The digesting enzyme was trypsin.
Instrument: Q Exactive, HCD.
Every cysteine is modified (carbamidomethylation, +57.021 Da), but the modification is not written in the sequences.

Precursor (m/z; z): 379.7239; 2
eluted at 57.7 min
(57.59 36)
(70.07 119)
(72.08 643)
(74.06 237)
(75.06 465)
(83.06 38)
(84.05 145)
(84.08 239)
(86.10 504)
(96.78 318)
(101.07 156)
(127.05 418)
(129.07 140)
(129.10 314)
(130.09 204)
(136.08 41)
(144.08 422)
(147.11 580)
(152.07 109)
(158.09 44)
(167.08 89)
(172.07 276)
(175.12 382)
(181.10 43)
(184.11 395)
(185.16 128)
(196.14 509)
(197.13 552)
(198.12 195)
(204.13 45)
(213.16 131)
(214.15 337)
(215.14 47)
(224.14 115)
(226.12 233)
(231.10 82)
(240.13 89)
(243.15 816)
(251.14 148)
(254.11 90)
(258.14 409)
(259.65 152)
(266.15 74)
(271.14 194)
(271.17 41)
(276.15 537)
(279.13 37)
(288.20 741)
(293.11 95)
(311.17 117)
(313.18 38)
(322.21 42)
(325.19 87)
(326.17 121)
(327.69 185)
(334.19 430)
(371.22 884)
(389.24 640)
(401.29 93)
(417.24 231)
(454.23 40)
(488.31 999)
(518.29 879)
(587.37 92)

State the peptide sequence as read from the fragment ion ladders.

Given a precursor m/z of 379.7239 and a charge of 2+, the neutral mass equals 757.433 Da.

The y ions, taken from the C-terminus, build up from water plus a proton (19.018):
y1 147.11: +128.09 = K
y2 276.15: +129.04 = E
y3 389.24: +113.09 = L/I
y4 488.31: +99.07 = V
y5 587.37: +99.06 = V
Gap between the last y ion and the whole peptide (MH+): 171.07 = a mass that would fit G + N

The b series goes from the N-terminus, and its starting value is a proton (1.007):
b2 172.07: +171.06 = a mass that would fit G + N
b3 271.14: +99.07 = V

Partial sequence: [gap 171.06]VVLEK. Each L may be isoleucine.

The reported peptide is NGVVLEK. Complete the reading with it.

NG weighs 171.064, for the gap of 171.06.
Calculated mass 757.433 Da; observed 757.433 Da.

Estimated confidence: 0.98
Fragment matches: 147.11 = y1, 276.15 = y2, 389.24 = y3, 488.31 = y4, 587.37 = y5, 172.07 = b2, 271.14 = b3, 129.10 = y1-H2O, 130.09 = y1-NH3, 258.14 = y2-H2O, 254.11 = b3-NH3, 144.08 = a2, 243.15 = a3, 185.16 = int. VL-CO, 213.16 = int. VL, 72.08 = immonium V, 84.05 = immonium E-H2O, 84.08 = immonium K-NH3, 86.10 = immonium L/I